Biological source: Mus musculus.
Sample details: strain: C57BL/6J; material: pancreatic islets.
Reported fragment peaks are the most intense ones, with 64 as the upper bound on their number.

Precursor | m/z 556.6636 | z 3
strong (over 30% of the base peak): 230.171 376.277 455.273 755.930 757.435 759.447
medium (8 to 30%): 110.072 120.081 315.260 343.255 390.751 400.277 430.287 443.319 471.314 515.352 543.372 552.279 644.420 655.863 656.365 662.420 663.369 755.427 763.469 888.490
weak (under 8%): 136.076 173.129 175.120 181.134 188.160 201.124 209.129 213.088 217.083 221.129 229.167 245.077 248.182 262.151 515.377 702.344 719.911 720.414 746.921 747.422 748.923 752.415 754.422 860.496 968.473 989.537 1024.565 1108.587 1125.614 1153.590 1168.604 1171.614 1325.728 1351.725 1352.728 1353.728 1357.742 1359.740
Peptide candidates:
1) [TMT6plex]-LSITN[Deamidated]ETFRK[TMT6plex] 99%
PTMs: a TMT 6/10/11-plex tag on the N-terminus, deamidation on N5 and a TMT 6/10/11-plex tag on K10 | Chemical formula: C69[13C]8H128N16[15N]2O22 | Bonds covered: 8 of 9 | From protein: TM2 domain-containing protein 1 (Tm2d1, Q99MB3) | Location: 194-203 | Protein's organism: Mus musculus | Measured neutral mass: 1666.969 Da | Residues whose order the peaks leave open: F8-R9
Assignments: imm(F) (120.081); int(SI-CO) (173.129); int(SI) (201.124); int(TN[Deamidated]) (217.083); whole tag (230.171); int(N[Deamidated]E) (245.077); a1 (315.260); b1 (343.255); y1 (376.277); y4++ (390.751); b2 (430.287); y5++ (455.273); y2-NH3 (515.352); a3 (515.377); b3 (543.372); b4 (644.420); y3-NH3 (662.420); y9++ (663.369); b5 (759.447); y4-NH3 (763.469); a6 (860.496); b6 (888.490); b7 (989.537); y6 (1024.565); y7-NH3 (1108.587); y7 (1125.614); y9 (1325.728)